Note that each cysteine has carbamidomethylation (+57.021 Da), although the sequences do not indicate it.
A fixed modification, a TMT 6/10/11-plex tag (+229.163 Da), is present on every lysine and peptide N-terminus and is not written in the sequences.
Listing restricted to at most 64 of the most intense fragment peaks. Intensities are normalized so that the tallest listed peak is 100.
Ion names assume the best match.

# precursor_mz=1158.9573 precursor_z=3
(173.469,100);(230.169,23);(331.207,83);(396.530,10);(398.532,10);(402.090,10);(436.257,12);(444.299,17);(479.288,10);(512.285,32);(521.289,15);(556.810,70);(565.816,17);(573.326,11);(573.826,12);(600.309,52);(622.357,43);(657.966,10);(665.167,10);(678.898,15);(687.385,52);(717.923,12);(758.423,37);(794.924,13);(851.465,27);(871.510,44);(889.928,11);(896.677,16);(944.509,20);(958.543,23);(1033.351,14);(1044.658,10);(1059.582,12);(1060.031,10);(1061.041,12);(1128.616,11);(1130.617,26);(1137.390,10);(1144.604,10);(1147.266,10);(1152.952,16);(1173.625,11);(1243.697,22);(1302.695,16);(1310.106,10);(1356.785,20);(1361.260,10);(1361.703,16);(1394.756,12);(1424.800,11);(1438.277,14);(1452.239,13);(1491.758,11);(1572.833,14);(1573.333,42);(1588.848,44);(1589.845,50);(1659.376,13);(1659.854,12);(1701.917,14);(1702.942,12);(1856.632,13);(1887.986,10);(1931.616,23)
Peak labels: y3 (331.207), y6 (600.309), y7 2+ (479.288), y9 2+ (573.326), y11 (1361.703), y14 (1588.848), y14 2+ (794.924), y15 (1701.917), y15 2+ (851.465), y16 (1887.986), y16 2+ (944.509), y18 2+ (1060.031), y23 2+ (1302.695), y25 2+ (1394.756), y26 2+ (1452.239), b2 (444.299), b4 (687.385), b5 (758.423), b6 (871.510), b7 (958.543), b8 (1059.582), b9 (1130.617), b10 (1243.697), b11 (1356.785), b23 2+ (1438.277), b26 2+ (1572.833), y8-NH3 2+ (521.289), y9-NH3 (1128.616), parent-H2O 3+ (1152.952), intact tag (230.169), y9 2+ 13C (573.826), b26 2+ 13C (1573.333), y14 13C (1589.845)
First choice: TLQDAISTALLCAWLGGLSESTKPGDVGR
How sure: confident
Chemical formula: C146[13C]8H254N38[15N]2O48S
Calculated mass: 3473.8594 Da
Share of listed intensity explained: 58%
Bonds covered: 18 of 28
Protein match: Putative sequence-specific DNA binding protein (CTHT_0052830, G0SDS6)
Stretches of unproven order: T1-L2, C12-A13, G16-L18, S19-E20, S21-T22, P24-D26, V27-R29

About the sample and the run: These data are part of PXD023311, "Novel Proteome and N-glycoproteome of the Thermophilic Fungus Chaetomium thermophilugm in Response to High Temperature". The sample material stems from Thermochaetoides thermophila. Recorded for this sample: strain: CGMCC 3.17990; material: mycelium; medium: CCM medium; time: 3 days growth; temperature: 30, 50 and 55 °C mixed in one TMT set; fraction: 9. The digest was prepared with trypsin. The instrument in this experiment was Q Exactive Plus; ions were fragmented by HCD.